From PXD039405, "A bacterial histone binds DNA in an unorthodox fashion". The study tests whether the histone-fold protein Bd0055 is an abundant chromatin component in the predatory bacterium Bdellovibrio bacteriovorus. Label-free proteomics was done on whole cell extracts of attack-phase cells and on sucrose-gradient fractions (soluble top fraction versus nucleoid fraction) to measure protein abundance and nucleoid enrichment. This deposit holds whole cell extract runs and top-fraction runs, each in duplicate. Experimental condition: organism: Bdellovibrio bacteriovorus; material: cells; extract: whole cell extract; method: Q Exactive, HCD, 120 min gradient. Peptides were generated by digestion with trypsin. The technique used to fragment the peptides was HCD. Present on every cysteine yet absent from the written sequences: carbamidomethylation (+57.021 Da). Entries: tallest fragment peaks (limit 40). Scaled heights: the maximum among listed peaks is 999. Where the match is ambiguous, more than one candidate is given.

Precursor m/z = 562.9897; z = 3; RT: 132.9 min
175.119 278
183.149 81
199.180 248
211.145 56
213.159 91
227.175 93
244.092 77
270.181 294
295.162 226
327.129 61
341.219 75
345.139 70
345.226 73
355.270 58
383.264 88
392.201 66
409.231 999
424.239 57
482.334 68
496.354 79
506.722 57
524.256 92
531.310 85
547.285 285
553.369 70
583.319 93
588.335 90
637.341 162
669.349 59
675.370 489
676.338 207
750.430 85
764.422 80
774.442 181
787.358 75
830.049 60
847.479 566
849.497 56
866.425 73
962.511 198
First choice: ITTELIEIVSGAEALK [probable]
Modified residues: none
Formula: C75H131N17O26
Theoretical neutral mass: 1685.9451 Da
Precursor mass error: +1.3 ppm
Intensity explained: 14%
Bond coverage: 4 of 15
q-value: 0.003
From protein: ATP synthase gamma chain (atpG, Q6MGM6)
Residues: 279-294
Species: Bdellovibrio bacteriovorus
Assignments:
531.310  y5
588.335  y6
675.370  y7
774.442  y8
Probably mixed in: IIVGLVAYLDTQDPLLDPHR, charge 4, m/z 562.81; its peaks: y1 175.119, b2 227.175, b4 383.264, y3 409.231, y4 524.256, y5 637.341, y6 750.430, y7 847.479, y8 962.511